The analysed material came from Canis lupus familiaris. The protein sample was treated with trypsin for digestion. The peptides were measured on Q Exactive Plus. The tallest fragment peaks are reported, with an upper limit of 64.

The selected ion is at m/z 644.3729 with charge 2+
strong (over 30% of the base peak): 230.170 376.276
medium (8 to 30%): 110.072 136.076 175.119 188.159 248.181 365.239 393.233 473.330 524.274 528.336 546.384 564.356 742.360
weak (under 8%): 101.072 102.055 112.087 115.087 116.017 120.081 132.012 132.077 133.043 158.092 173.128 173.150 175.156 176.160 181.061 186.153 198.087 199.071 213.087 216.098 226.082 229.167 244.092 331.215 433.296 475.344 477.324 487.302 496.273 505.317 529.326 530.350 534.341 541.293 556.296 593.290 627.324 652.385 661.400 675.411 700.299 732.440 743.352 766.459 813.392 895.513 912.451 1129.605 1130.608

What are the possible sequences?
(tmt)-YYADAVK(tmt)
Estimated probability: 99%

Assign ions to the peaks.
376.276 y1; 475.344 y2; 546.384 y3; 661.400 y4; 732.440 y5; 895.513 y6; 393.233 b1; 556.296 b2; 627.324 b3; 742.360 b4; 813.392 b5; 912.451 b6; 365.239 a1; 136.076 immonium Y; 230.170 whole tag

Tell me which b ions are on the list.
b1, b2, b3, b4, b5 and b6.